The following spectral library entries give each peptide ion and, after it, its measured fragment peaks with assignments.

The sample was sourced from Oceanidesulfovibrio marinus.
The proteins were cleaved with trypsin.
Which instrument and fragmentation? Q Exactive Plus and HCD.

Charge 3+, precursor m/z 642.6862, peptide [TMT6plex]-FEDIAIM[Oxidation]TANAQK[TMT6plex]
• 102.055,6 "immonium E"
• 110.071,10
• 120.081,9 "immonium F"
• 136.076,15
• 158.092,6 "int(AN-CO)"
• 159.091,8
• 175.119,12
• 180.102,7
• 186.087,7 "int(AN)"
• 187.071,8
• 217.082,9
• 220.080,9
• 221.094,4 "int(M[Oxidation]T-CO)"
• 230.170,31 "whole tag"
• 231.079,27 "int(M[Oxidation]T-H2O)"
• 248.180,11
• 249.090,11 "int(M[Oxidation]T)"
• 261.126,6 "int(IM[Oxidation])"
• 330.165,15
• 332.162,4 "int(AIM[Oxidation])"
• 344.163,9
• 376.275,65 "y1"
• 403.218,11
• 459.759,11
• 463.307,15
• 487.307,8 "y2-NH3"
• 504.334,49 "y2"
• 516.334,6
• 533.278,5
• 565.330,5
• 574.335,5
• 575.370,32 "y3"
• 580.331,11
• 605.349,15
• 611.817,5
• 620.651,19
• 621.309,36 "b3"
• 621.727,6
• 628.301,10
• 644.390,4
• 648.353,4
• 660.301,5
• 672.388,10 "y4-NH3"
• 679.862,5
• 689.414,53 "y4"
• 697.375,6
• 708.389,7
• 719.392,7
• 720.395,9
• 734.392,31 "b4"
• 743.424,6 "y5-NH3"
• 757.410,5
• 759.416,7
• 760.453,11 "y5"
• 804.424,7
• 805.429,100 "b5"
• 822.381,9
• 823.416,6
• 844.477,5 "y6-NH3"
• 861.500,15 "y6"
• 918.513,49 "b6"
• 935.459,4
• 1065.553,5 "b7"
• 1069.521,4
Estimated probability: 99%